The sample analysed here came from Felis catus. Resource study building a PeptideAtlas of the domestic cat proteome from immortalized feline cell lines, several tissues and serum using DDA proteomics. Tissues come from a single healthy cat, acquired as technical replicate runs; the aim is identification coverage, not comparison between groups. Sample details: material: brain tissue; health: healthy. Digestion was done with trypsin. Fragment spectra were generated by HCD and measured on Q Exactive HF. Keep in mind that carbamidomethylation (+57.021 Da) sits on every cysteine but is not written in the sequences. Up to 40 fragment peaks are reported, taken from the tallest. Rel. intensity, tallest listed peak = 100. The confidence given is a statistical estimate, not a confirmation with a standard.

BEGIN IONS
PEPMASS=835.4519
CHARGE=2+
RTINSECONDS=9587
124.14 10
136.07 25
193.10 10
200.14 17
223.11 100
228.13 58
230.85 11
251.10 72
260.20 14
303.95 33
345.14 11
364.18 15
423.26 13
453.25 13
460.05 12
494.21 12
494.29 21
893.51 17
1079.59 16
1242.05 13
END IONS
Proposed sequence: SYLNIWSALQAYIK
Probability: 99%
Alternatives: none found
Mods: none
Mass error: +1.0 ppm
Intensity explained: 75%
Backbone bonds with an ion: 7 of 13
Protein match: Adenylyl cyclase-associated protein (CAP2, A0ABI7YY55)
Residues: 303-316
Neutral mass: 1668.889 Da
Order not shown by the fragments: S1-Y2, N4-I5, S7-Q10, I13-K14
Identified fragments: 136.07 [immonium Y], 200.14 [int(LN-CO)], 223.11 [a2], 228.13 [int(LN)], 251.10 [b2], 260.20 [y2], 364.18 [b3], 423.26 [y3], 494.29 [y4], 893.51 [y8], 1079.59 [y9]